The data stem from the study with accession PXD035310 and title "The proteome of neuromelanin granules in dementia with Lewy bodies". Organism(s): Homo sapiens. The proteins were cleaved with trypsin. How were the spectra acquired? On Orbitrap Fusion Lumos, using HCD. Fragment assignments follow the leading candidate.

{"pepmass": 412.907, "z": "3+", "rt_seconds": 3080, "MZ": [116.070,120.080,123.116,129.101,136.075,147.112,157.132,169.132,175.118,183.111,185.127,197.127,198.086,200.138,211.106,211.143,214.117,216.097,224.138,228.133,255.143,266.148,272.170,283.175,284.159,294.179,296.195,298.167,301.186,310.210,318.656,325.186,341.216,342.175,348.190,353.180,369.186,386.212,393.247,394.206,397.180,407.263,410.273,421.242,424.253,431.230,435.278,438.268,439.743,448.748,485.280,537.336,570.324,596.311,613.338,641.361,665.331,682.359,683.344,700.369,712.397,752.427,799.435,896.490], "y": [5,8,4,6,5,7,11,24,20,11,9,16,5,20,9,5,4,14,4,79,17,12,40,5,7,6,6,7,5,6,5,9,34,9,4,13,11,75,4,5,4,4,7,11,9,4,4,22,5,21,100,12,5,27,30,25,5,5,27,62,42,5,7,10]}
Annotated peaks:
175.118 → y1 +R
272.170 → y2 +P
386.212 → y3 +N
485.280 → y4 +V
613.338 → y5 +Q
700.369 → y6 +S
799.435 → y7 +V
896.490 → y8 +P
448.748 → y8++
228.133 → b2 +LN
341.216 → b3 +I
438.268 → b4 +P
537.336 → b5 +V
752.427 → b7 +SQ
255.143 → y2-NH3
369.186 → y3-NH3
596.311 → y5-NH3
682.359 → y6-H2O
683.344 → y6-NH3
342.175 → y6-NH3++
439.743 → y8-H2O++
211.106 → b2-NH3
421.242 → b4-NH3
200.138 → a2
410.273 → a4
169.132 → int PV-CO
197.127 → int PV
198.086 → int SQ-H2O
211.143 → int IP
214.117 → int VN
216.097 → int SQ
266.148 → int PVS-H2O
284.159 → int PVS
310.210 → int IPV
325.186 → int NIP
424.253 → int NIPV
Suggested sequence: LNIPVSQVNPR 99%
PTMs: none
Bonds covered: 9 of 10
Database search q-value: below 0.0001
Another precursor seems to contribute: IAAYLFK, 2+, precursor 413.25. Ions: y1 147.112, b2 185.127, y2 294.179, y3 407.263, y4 570.324, y5 641.361, y6 712.397